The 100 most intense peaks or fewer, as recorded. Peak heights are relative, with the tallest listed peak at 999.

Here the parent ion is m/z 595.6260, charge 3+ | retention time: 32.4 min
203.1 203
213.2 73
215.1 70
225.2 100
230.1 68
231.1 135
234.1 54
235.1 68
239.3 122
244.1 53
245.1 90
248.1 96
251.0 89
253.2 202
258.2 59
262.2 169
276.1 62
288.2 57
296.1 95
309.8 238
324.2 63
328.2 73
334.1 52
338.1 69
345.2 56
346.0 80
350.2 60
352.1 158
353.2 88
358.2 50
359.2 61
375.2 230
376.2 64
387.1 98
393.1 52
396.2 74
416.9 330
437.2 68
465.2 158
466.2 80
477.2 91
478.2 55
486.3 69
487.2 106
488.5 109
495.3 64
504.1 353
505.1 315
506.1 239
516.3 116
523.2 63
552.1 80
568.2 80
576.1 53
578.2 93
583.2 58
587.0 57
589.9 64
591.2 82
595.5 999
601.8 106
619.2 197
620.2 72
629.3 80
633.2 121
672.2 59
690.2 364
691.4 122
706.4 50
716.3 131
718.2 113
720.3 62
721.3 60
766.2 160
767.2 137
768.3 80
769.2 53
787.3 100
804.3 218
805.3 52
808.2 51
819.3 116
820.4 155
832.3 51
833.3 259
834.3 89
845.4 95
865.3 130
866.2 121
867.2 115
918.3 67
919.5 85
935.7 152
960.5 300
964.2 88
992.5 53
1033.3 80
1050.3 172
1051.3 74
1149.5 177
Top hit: QAVSHIVDMNGEELSR
Conf.: near certain
Chemical formula: C73H121N23O27S; Theoretical neutral mass: 1783.8523 Da; Precursor mass error: +2.2 ppm; Bond coverage: 9 of 15; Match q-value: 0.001; Source protein: Putative prophage capsid protein XkdG (xkdG, P54327); Protein positions: 157-172; Precursor neutral mass: 1783.856 Da; Order not shown by the fragments: Q1-H5, D8-M9, S15-R16
Assigned peaks: 262.2 -> y2 +SR, 375.2 -> y3 +L, 504.1 -> y4 +E, 633.2 -> y5 +E, 690.2 -> y6 +G, 804.3 -> y7 +N, 1050.3 -> y9 +DM, 1149.5 -> y10 +V, 523.2 -> b5, 787.3 -> y7-NH3, 376.2 -> y3+i, 691.4 -> y6+i, 805.3 -> y7+i, 1051.3 -> y9+i

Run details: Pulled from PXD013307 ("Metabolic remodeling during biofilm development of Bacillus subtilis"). Sample source (organism): Bacillus subtilis subsp. subtilis NCIB 3610 = ATCC 6051 = DSM 10. Conditions of this sample: strain: NCIB 3610; material: pellicle biofilm cells; time: 32 h. Digestion of the proteins employed trypsin. Fragmentation was done with HCD. Low-resolution MS/MS; allow 0.5 m/z on fragment masses.